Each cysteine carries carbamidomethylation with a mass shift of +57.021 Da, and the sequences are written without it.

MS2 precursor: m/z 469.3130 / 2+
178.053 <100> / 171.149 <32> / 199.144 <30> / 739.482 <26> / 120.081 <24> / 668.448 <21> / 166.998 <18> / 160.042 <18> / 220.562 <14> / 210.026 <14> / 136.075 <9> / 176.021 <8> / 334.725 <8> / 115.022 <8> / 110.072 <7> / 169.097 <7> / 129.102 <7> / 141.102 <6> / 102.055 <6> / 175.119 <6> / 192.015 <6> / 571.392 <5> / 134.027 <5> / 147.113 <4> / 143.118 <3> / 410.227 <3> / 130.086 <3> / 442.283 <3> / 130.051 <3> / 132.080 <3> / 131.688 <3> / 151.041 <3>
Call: VVAPALVLR
Reliability: firm
PTMs: none
Chemical formula: C44H80N12O10
Calculated mass: 936.6120 Da
Precursor error: -0.6 ppm
Share of listed intensity explained: 31%
Cleavages seen: 4 of 8
Measured neutral mass: 936.611 Da
Order taken from the database: A5-L8
What each peak is:
175.119  y_1
571.392  y_5
668.448  y_6
334.725  y_6++
739.482  y_7
199.144  b_2
171.149  a_2

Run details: Digest: trypsin. Instrument = Orbitrap Fusion. Multiply charged fragments may be listed at their singly charged m/z, since the data were charge-deconvoluted.